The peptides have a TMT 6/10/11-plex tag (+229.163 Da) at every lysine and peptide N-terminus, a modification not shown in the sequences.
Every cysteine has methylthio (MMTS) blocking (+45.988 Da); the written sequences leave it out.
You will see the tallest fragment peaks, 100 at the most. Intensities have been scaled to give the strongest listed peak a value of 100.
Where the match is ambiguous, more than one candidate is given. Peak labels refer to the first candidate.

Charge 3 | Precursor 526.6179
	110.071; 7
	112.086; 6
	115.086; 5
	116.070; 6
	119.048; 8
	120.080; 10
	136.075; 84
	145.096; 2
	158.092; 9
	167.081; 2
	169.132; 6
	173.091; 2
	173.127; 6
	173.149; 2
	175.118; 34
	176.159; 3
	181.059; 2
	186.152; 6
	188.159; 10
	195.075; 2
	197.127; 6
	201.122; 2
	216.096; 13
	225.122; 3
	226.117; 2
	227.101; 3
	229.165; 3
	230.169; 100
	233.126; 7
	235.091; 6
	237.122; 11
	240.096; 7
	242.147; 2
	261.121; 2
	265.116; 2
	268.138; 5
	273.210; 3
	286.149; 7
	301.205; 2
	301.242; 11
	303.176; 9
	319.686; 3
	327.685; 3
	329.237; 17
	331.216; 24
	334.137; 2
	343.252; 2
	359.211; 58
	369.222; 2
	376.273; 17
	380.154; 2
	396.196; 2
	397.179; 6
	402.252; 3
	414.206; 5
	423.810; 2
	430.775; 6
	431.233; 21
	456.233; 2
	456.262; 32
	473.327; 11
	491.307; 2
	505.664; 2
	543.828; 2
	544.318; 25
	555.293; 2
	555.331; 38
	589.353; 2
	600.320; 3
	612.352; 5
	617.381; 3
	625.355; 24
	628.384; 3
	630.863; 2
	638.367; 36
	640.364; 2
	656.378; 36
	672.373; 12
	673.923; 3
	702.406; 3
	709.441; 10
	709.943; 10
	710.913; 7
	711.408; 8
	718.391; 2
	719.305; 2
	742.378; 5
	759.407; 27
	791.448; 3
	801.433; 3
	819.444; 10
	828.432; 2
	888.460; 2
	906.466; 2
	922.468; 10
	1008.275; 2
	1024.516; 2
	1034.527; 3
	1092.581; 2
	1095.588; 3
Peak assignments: 112.086 -> immonium R-17, 136.075 -> immonium Y, 158.092 -> y1-17, 169.132 -> int. PV-28, 173.127 -> int. VT-28, 175.118 -> y1, 197.127 -> int. PV, 201.122 -> int. VT, 216.096 -> int. SQ, 230.169 -> whole tag, 237.122 -> int. TY-28, 242.147 -> int. QL, 265.116 -> int. TY, 286.149 -> y2-17, 303.176 -> y2, 331.216 -> a1, 359.211 -> b1, 414.206 -> y3-17, 431.233 -> y3, 456.262 -> b2, 544.318 -> y4, 555.331 -> b3, 628.384 -> a4, 638.367 -> b4-18, 656.378 -> b4, 672.373 -> y5, 742.378 -> y6-17, 759.407 -> y6, 791.448 -> a5, 801.433 -> b5-18, 819.444 -> b5, 888.460 -> b6-18, 906.466 -> b6, 922.468 -> y7, 1034.527 -> b7
Interpretation: EPVTYSQLQQR
Certainty: near certain
Mods: only the fixed ones
Cleavages seen: 10 of 10
Precursor neutral mass: 1576.832 Da
Stretches of unproven order: none

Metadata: The study's record names Mus musculus and Rattus norvegicus. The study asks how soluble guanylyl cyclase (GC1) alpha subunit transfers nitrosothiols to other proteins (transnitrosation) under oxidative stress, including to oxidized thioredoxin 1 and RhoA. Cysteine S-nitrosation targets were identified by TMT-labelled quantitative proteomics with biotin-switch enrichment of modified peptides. For digestion, trypsin was used. Spectra from Q Exactive HF.